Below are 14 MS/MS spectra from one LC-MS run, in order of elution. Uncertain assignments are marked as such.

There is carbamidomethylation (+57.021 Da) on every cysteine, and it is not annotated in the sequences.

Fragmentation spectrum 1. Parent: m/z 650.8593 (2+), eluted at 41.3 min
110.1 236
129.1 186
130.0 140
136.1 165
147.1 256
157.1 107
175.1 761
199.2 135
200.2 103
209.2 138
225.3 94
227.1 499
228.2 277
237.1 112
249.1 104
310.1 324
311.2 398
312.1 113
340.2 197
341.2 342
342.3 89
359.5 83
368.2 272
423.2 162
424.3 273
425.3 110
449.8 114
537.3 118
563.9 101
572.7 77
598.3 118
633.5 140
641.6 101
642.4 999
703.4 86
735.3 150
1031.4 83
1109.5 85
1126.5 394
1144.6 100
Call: RIQSIHYLDR - 0.99
Calculated monoisotopic mass: 1299.7048 Da; Precursor mass error: -0.6 ppm; Bond coverage: 6 of 9
Matched peaks:
110.1	immonium H
129.1	a(1)
136.1	immonium Y
157.1	y(1)-H2O
175.1	y(1)
368.2	b(6)²⁺
449.8	b(7)²⁺
563.9	b(9)²⁺ or y(9)-H2O²⁺
572.7	y(9)²⁺
598.3	b(5)
641.6	precursor-H2O²⁺
703.4	y(5)
735.3	b(6)
1031.4	y(8)
1109.5	b(9)-NH3
1126.5	b(9)
1144.6	y(9)

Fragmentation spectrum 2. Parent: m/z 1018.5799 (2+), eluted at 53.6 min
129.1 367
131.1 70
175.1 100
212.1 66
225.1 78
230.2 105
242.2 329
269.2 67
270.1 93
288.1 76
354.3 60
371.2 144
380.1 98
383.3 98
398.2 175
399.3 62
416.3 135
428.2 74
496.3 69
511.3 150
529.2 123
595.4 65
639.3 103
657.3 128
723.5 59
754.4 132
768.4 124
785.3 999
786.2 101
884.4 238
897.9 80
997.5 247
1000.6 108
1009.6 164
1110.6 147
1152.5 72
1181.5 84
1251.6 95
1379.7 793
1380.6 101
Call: LQEGTKPTALLVPQQGVTR - 0.99
Calculated monoisotopic mass: 2035.1426 Da; Precursor mass error: +1.3 ppm; Bond coverage: 12 of 18
Matched peaks:
175.1	y(1)
225.1	b(2)-NH3
242.2	b(2)
354.3	b(3)-NH3
371.2	b(3)
428.2	b(4)
511.3	b(5)-H2O
529.2	b(5)
639.3	b(6)-H2O
657.3	b(6)
754.4	b(7)
768.4	y(7)-NH3
785.3	y(7)
786.2	y(7) M+1
884.4	y(8)
897.9	y(17)²⁺
997.5	y(9)
1009.6	precursor-H2O²⁺
1110.6	y(10)
1152.5	b(11)
1181.5	y(11)
1251.6	b(12)
1379.7	y(13)
1380.6	y(13) M+1

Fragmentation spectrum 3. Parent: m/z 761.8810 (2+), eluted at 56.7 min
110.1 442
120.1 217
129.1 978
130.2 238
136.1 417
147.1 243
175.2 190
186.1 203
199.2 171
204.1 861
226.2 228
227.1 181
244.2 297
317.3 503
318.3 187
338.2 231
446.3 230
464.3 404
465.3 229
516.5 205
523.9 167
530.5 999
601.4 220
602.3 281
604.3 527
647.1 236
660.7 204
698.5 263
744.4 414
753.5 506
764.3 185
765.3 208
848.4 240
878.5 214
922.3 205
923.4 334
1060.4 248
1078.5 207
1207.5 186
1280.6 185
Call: KDSDAELYHFIGK - 0.99
Calculated monoisotopic mass: 1521.7464 Da; Precursor mass error: +0.7 ppm; Bond coverage: 8 of 12
Matched peaks:
110.1	immonium H
120.1	immonium F
129.1	y(1)-H2O
136.1	immonium Y
147.1	y(1)
186.1	y(2)-H2O
204.1	y(2)
226.2	b(2)-H2O
244.2	b(2)
317.3	y(3)
446.3	b(4)
464.3	y(4)
530.5	b(9)²⁺ or y(9)-H2O²⁺
601.4	y(5)
604.3	b(10)²⁺
764.3	y(6)
922.3	b(8)

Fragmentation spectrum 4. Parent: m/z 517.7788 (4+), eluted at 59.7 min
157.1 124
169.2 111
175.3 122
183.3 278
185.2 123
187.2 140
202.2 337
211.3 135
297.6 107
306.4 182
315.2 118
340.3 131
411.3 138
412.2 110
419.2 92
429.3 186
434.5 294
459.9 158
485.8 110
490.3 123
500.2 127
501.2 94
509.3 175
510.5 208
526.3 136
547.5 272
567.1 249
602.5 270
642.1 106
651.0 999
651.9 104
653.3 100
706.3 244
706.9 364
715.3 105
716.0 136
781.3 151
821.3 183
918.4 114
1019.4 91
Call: SNLNPIEPALTHQELHVR - 0.99
Calculated monoisotopic mass: 2067.0861 Da; Precursor mass error: -0.0 ppm; Bond coverage: 13 of 17; Protein match: Uncharacterized protein (SPN3US_0111, G5DEK4); Location: 2-19
Matched peaks:
157.1	y(1)-H2O
175.3	y(1)
202.2	b(2)
315.2	b(3)
411.3	y(3)
429.3	b(4)
434.5	y(11)³⁺
459.9	y(7)²⁺ or b(9)-H2O²⁺
509.3	b(5)-NH3
510.5	y(8)²⁺
526.3	b(5)
547.5	y(14)³⁺
567.1	y(9)²⁺ or b(11)-H2O²⁺
602.5	y(10)²⁺
651.0	y(11)²⁺
653.3	y(5)
715.3	y(12)²⁺
781.3	y(6)
918.4	y(7)

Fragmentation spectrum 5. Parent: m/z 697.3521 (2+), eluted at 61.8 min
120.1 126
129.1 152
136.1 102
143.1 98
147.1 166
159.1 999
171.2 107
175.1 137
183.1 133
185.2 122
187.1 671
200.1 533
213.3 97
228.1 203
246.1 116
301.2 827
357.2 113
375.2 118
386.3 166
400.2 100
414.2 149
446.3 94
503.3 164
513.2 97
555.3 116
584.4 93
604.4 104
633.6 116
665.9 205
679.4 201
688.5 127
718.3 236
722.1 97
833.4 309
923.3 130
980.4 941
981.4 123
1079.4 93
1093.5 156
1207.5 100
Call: SVNIFDNTGAEVK - 0.99
Calculated monoisotopic mass: 1392.6885 Da; Precursor mass error: +0.8 ppm; Bond coverage: 10 of 12
Matched peaks:
120.1	immonium F
129.1	y(1)-H2O
147.1	y(1)
159.1	a(2)
187.1	b(2)
228.1	y(2)-H2O
246.1	y(2)
301.2	b(3)
357.2	y(3)-H2O
375.2	y(3)
386.3	a(4)
414.2	b(4)
446.3	y(4)
503.3	y(5)
604.4	y(6) or y(11)²⁺
688.5	precursor-H2O²⁺
718.3	y(7)
833.4	y(8)
980.4	y(9)
981.4	y(9) M+1
1093.5	y(10)
1207.5	y(11)

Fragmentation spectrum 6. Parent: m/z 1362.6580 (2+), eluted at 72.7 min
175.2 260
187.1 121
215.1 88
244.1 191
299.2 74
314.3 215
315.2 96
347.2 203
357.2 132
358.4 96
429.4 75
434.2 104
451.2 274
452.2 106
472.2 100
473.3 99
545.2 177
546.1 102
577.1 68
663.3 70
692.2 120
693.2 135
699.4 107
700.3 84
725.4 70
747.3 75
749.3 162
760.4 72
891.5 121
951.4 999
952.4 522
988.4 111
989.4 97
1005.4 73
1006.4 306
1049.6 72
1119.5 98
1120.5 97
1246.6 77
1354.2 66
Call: MYRPSNPSAIEGLNQDGFSLAEATR - 0.90
Calculated monoisotopic mass: 2723.2973 Da; Precursor mass error: +1.5 ppm; Bond coverage: 7 of 24; Protein match: Uncharacterized protein (SPN3US_0005, G5DE98); Location: 1-25
Matched peaks:
175.2	y(1)
347.2	y(3)
434.2	b(3)-NH3
451.2	b(3)
452.2	b(3) M+1
747.3	y(7)
749.3	b(6)
951.4	y(9)
952.4	y(9) M+1
988.4	y(19)²⁺
1049.6	y(10)-NH3
1246.6	b(11)

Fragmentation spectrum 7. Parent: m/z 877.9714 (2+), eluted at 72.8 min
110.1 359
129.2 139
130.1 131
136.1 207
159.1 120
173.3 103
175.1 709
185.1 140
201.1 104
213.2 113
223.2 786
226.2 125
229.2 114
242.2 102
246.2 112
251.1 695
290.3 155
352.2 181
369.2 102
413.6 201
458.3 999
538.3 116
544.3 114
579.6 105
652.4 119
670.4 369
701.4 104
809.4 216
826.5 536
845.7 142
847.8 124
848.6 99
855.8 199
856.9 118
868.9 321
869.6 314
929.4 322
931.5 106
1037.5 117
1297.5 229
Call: HITWYLDRPDVLAR - 0.99
Calculated monoisotopic mass: 1753.9264 Da; Precursor mass error: +1.1 ppm; Bond coverage: 9 of 13
Matched peaks:
136.1	immonium Y
159.1	immonium W
175.1	y(1)
223.2	a(2)
229.2	y(2)-NH3
246.2	y(2)
251.1	b(2)
352.2	b(3)
458.3	y(4)
538.3	b(4)
652.4	y(6)-H2O
670.4	y(6)
701.4	b(5)
809.4	y(13)²⁺ or y(7)-NH3
826.5	y(7)
868.9	precursor-H2O²⁺
929.4	b(7)
1037.5	y(9)-NH3
1297.5	b(10)

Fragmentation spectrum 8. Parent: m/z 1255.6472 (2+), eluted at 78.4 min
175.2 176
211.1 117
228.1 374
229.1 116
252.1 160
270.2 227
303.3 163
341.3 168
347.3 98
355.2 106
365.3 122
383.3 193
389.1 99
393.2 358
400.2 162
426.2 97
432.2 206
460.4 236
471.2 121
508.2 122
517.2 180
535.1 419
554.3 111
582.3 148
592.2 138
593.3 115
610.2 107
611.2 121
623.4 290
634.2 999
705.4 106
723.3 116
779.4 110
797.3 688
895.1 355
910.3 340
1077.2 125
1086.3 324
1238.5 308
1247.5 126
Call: LNLPATLPEGYHTLTLTQDEQR - 0.90
Calculated monoisotopic mass: 2509.2813 Da; Precursor mass error: -0.6 ppm; Bond coverage: 5 of 21
Matched peaks:
175.2	y(1)
211.1	b(2)-NH3
228.1	b(2)
303.3	y(2)
341.3	b(3)
432.2	y(3)
582.3	a(6)
705.4	b(7)-H2O

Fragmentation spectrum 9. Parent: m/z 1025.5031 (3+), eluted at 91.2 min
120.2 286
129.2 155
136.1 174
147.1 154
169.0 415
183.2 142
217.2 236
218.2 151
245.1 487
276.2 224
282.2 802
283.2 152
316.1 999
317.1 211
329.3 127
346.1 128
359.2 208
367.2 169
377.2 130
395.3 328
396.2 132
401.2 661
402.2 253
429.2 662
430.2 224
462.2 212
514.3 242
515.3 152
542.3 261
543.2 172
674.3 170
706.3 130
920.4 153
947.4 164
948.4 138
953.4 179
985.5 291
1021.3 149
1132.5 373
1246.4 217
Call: FPAIIYGGSEAPIAIELDHDQVM[Oxidation]NMQAK - 0.80; else FPAIIYGGSEAPIAIELDHDQVMNM[Oxidation]QAK - 0.10
Localization is not certain.
Matched peaks (first sequence):
129.2	y(1)-H2O
136.1	immonium Y
147.1	y(1)
217.2	a(2)
245.1	b(2)
316.1	b(3)
329.3	y(3)-NH3
346.1	y(3)
401.2	a(4) or b(8)-H2O²⁺
429.2	b(4)
430.2	b(4) M+1
514.3	a(5)
542.3	b(5)
920.4	b(18)-H2O²⁺ or y(25)³⁺
947.4	y(8)-H2O

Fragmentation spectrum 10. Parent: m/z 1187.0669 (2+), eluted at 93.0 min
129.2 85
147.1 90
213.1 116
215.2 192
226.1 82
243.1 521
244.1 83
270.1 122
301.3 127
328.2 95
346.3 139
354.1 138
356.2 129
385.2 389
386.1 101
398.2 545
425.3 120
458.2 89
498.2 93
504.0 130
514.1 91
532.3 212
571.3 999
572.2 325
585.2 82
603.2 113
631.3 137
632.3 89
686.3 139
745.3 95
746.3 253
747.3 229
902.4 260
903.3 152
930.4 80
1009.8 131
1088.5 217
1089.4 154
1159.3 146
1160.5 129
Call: LELPDGDFVDLAWSEDPQQAK - 0.99
Calculated monoisotopic mass: 2372.1172 Da; Precursor mass error: +0.9 ppm; Bond coverage: 8 of 20
Matched peaks:
147.1	y(1)
215.2	a(2)
226.1	b(2)-NH3
243.1	b(2)
328.2	a(3) or y(3)-H2O
346.3	y(3)
356.2	b(3)
425.3	a(4)
571.3	y(5)
572.2	y(5) M+1
686.3	y(6)
902.4	y(8)
903.3	y(8) M+1
1088.5	y(9)
1089.4	y(9) M+1

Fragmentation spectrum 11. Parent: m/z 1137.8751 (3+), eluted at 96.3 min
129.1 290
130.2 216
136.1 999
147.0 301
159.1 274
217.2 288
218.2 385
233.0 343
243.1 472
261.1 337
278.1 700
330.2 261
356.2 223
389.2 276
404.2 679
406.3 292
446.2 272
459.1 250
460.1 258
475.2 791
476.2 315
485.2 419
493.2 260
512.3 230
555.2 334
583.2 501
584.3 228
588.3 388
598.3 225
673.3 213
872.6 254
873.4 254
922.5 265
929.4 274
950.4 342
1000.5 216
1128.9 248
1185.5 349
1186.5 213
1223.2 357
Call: YNQSGGFNVPYGQHPNGVYFPEEEILAWAK - 0.90
Calculated monoisotopic mass: 3410.5996 Da; Precursor mass error: +1.1 ppm; Bond coverage: 11 of 29; Protein match: site-specific DNA-methyltransferase (adenine-specific) (SPN3US_0105, G5DEJ8); Location: 118-147
Matched peaks:
129.1	y(1)-H2O
136.1	immonium Y
147.0	y(1)
159.1	immonium W
218.2	y(2)
261.1	b(2)-NH3
278.1	b(2)
389.2	b(3)-NH3
404.2	y(3)
406.3	b(3)
475.2	y(4)
476.2	y(4) M+1
493.2	b(4)
588.3	y(5)
1000.5	y(17)²⁺
1185.5	y(10)
1186.5	y(10) M+1
1223.2	y(21)²⁺

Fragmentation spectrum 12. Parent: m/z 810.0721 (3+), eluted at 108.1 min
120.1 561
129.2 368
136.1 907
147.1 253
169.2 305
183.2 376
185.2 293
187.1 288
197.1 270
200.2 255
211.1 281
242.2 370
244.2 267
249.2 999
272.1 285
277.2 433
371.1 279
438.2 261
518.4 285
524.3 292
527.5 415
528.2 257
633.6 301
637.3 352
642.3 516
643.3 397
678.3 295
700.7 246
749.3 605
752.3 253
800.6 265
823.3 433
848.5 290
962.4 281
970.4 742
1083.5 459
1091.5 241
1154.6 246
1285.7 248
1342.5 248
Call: GEACEVALEALPLLNVAGWQCK - 0.90
Calculated monoisotopic mass: 2427.1927 Da; Precursor mass error: +0.7 ppm; Bond coverage: 7 of 21
Matched peaks:
129.2	y(1)-H2O
147.1	y(1)
187.1	b(2)
678.3	y(5)
749.3	y(6)
848.5	y(7)
962.4	y(8)
1285.7	y(11)

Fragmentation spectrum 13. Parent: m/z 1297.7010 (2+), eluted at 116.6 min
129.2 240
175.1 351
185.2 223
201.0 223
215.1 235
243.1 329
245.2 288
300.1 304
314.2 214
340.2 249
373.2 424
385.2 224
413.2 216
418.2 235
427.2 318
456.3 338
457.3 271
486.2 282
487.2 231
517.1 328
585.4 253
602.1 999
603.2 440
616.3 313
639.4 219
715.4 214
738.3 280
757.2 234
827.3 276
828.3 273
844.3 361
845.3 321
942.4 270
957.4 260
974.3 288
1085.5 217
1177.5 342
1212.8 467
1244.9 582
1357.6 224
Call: LEPFQNDPLAIGIMLDELVNKPK - 0.90
Calculated monoisotopic mass: 2593.3826 Da; Precursor mass error: +1.9 ppm; Bond coverage: 6 of 22; Protein match: Uncharacterized protein (SPN3US_0080, G5DEH3); Location: 73-95
Matched peaks:
129.2	y(1)-H2O
215.1	a(2)
243.1	b(2)
340.2	b(3)
486.2	y(4)
585.4	y(5)
827.3	b(7)-NH3 or y(7)
844.3	b(7)
942.4	y(8)

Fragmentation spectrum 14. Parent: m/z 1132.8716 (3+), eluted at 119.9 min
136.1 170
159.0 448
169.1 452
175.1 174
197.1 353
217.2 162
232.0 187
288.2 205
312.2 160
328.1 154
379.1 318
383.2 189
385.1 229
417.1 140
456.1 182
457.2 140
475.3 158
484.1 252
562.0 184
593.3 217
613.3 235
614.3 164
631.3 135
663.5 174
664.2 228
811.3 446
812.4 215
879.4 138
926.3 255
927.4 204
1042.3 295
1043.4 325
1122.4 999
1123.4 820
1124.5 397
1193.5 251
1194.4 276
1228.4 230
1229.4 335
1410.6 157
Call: GQEHALENYWPVMGVEFSEAPVDFATLFGR - 0.90
Calculated monoisotopic mass: 3395.5921 Da; Precursor mass error: +0.3 ppm; Bond coverage: 14 of 29
Matched peaks:
136.1	immonium Y
159.0	immonium W
175.1	y(1)
232.0	y(2)
379.1	y(3)
383.2	b(7)²⁺
593.3	y(5)
663.5	b(11)²⁺
664.2	y(6)
811.3	y(7)
812.4	y(7) M+1
879.4	b(8)
926.3	y(8)
1042.3	b(9)
1122.4	y(10)
1123.4	y(10) M+1
1193.5	y(11)
1228.4	b(10)

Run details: The sample material stems from Salmonella phage SPN3US. The study asks whether mass spectrometry can characterise the proteome of the giant Salmonella phage SPN3US during liquid infection of Salmonella Typhimurium. Cultures were infected with phage or mock-infected with buffer and sampled at several time points after infection. Whole-cell proteins were separated by SDS-PAGE and each lane was cut into slices for LC-MS/MS. Sample conditions: material: cells; medium: M9CA medium with glucose. Proteins were cut into peptides with trypsin. Instrument: Orbitrap Fusion Lumos. Fragment m/z values are accurate only to about 0.5.